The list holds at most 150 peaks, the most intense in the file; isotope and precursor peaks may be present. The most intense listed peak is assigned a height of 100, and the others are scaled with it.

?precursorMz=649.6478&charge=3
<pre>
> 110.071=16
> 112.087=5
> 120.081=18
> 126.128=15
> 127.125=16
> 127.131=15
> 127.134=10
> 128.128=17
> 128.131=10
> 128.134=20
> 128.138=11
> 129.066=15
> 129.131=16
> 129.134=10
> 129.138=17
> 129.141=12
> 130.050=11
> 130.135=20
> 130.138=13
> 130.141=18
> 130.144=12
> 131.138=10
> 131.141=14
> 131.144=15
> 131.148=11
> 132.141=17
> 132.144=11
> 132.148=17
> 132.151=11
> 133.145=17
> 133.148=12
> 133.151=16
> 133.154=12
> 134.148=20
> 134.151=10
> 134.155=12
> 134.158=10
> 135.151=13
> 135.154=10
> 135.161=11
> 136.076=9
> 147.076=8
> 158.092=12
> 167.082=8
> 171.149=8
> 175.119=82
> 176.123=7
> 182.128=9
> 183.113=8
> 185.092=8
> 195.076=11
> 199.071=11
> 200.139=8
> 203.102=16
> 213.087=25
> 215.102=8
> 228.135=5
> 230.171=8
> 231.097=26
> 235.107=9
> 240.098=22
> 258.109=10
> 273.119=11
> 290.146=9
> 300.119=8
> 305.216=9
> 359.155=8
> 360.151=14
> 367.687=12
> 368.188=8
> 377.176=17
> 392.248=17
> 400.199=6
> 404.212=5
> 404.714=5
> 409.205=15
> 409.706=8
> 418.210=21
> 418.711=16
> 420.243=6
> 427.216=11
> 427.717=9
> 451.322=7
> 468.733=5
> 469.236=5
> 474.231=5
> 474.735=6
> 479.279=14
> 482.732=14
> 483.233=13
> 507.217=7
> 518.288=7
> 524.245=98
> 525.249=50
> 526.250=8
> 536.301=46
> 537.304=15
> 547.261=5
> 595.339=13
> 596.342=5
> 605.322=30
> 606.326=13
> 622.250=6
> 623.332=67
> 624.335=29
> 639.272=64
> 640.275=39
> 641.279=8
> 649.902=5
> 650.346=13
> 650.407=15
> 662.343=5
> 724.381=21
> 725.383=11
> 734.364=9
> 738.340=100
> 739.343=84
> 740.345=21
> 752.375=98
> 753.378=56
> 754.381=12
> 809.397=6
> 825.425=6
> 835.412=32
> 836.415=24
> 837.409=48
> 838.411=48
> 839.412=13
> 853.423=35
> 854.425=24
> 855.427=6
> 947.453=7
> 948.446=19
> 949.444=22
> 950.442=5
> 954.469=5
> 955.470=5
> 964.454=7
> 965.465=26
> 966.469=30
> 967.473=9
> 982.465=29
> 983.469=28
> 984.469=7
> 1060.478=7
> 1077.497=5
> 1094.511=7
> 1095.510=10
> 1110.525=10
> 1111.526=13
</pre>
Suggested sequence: [+304.2071]-SSGSETEQVVDFSDR 0.99
Modifications: a TMTpro tag on the N-terminus
Precursor error: +1.3 ppm
Bonds covered: 14 of 14
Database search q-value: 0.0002
Species: Homo sapiens
Fragment ions: 175.119 [y1 +R]; 290.146 [y2 +D]; 377.176 [y3 +S]; 524.245 [y4 +F]; 639.272 [y5 +D]; 738.340 [y6 +V]; 837.409 [y7 +V]; 965.465 [y8 +Q]; 1094.511 [y9 +E]; 392.248 [b1 +[+304.2071]-S]; 479.279 [b2 +S]; 536.301 [b3 +G]; 623.332 [b4 +S]; 752.375 [b5 +E]; 853.423 [b6 +T]; 982.465 [b7 +E]; 1110.525 [b8 +Q]; 158.092 [y1-NH3]; 273.119 [y2-NH3]; 360.151 [y3-NH3]; 507.217 [y4-NH3]; 622.250 [y5-NH3]; 947.453 [y8-H2O]; 948.446 [y8-NH3]; 474.231 [y8-H2O²⁺]; 518.288 [b3-H2O]; 605.322 [b4-H2O]; 734.364 [b5-H2O]; 835.412 [b6-H2O]; 964.454 [b7-H2O]; 595.339 [a4]; 724.381 [a5]; 825.425 [a6]; 954.469 [a7]; 200.139 [internal QV-CO]; 203.102 [internal ET-CO]; 213.087 [internal ET-H2O]; 215.102 [internal VD]; 228.135 [internal QV]; 231.097 [internal ET]; 235.107 [internal FS]; 240.098 [internal EQ-H2O]; 258.109 [internal EQ]; 359.155 [internal TEQ]; 112.087 [imm. R-NH3]; 120.081 [imm. F]; 305.216 [cleaved tag]; 126.128 [tag reporter]; 127.125 [tag reporter]; 127.131 [tag reporter]; 127.134 [tag reporter]; 128.128 [tag reporter]; 128.131 [tag reporter]; 128.134 [tag reporter]; 128.138 [tag reporter]; 129.131 [tag reporter]; 129.134 [tag reporter]; 129.138 [tag reporter]; 129.141 [tag reporter]; 130.135 [tag reporter]; 130.138 [tag reporter]; 130.141 [tag reporter]; 130.144 [tag reporter]; 131.138 [tag reporter]; 131.141 [tag reporter]; 131.144 [tag reporter]; 131.148 [tag reporter]; 132.141 [tag reporter]; 132.144 [tag reporter]; 132.148 [tag reporter]; 132.151 [tag reporter]; 133.145 [tag reporter]; 133.148 [tag reporter]; 133.151 [tag reporter]; 133.154 [tag reporter]; 134.148 [tag reporter]; 134.151 [tag reporter]; 134.155 [tag reporter]; 134.158 [tag reporter]; 135.151 [tag reporter]; 135.154 [tag reporter]; 135.161 [tag reporter]; 176.123 [y1 13C]; 474.735 [y8-H2O²⁺ 13C]; 525.249 [y4 13C]; 526.250 [y4 13C2]; 537.304 [b3 13C]; 596.342 [a4 13C]; 606.326 [b4-H2O 13C]; 624.335 [b4 13C]; 640.275 [y5 13C]; 641.279 [y5 13C2]; 725.383 [a5 13C]; 739.343 [y6 13C]; 740.345 [y6 13C2]; 753.378 [b5 13C]; 754.381 [b5 13C2]; 836.415 [b6-H2O 13C]; 838.411 [y7 13C]; 839.412 [y7 13C2]; 854.425 [b6 13C]; 855.427 [b6 13C2]; 949.444 [y8-NH3 13C]; 950.442 [y8-NH3 13C2]; 955.470 [a7 13C]; 966.469 [y8 13C]; 967.473 [y8 13C2]; 983.469 [b7 13C]; 984.469 [b7 13C2]; 1111.526 [b8 13C]

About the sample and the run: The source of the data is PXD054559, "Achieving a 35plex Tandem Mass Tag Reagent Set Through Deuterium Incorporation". The sample material stems from Homo sapiens. Sample conditions: material: cells. The digesting enzyme was trypsin. The fragmentation method was HCD.